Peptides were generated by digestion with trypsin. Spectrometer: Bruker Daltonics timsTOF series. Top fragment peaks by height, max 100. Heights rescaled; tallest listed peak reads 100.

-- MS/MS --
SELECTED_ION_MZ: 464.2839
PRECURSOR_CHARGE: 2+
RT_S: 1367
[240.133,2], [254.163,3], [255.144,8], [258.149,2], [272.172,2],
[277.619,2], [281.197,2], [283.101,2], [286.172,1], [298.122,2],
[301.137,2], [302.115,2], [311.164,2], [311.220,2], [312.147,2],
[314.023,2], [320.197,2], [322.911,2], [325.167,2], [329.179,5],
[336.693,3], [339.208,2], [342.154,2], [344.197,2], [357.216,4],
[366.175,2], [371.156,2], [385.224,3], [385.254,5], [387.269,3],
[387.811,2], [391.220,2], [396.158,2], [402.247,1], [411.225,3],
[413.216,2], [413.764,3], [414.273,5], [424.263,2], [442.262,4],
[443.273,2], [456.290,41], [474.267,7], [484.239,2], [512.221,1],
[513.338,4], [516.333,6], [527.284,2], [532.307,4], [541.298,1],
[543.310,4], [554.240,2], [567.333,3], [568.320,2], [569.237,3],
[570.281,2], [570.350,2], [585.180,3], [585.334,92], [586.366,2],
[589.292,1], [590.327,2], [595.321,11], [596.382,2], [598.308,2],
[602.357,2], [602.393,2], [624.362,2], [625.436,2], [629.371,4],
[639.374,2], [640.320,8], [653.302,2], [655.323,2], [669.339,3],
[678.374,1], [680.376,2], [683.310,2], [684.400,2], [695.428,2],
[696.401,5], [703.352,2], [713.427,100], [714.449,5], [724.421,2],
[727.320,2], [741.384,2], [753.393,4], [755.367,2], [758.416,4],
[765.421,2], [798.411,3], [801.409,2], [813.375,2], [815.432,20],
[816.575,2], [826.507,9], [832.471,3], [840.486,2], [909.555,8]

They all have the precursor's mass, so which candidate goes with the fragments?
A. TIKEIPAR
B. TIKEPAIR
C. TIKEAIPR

TIKEAIPR, choice C.

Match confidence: 0.99
Labelled peaks:
y6 713.427
y5 585.334
y4 456.290
y7 826.507
y2-NH3 255.144
y6-NH3 696.401
y3 385.254
internal KEA 329.179
b5 543.310
internal IKEA 442.262
y6++ 357.216
internal EAIP 411.225
y7++ 413.764
b6-NH3 639.374
y2 272.172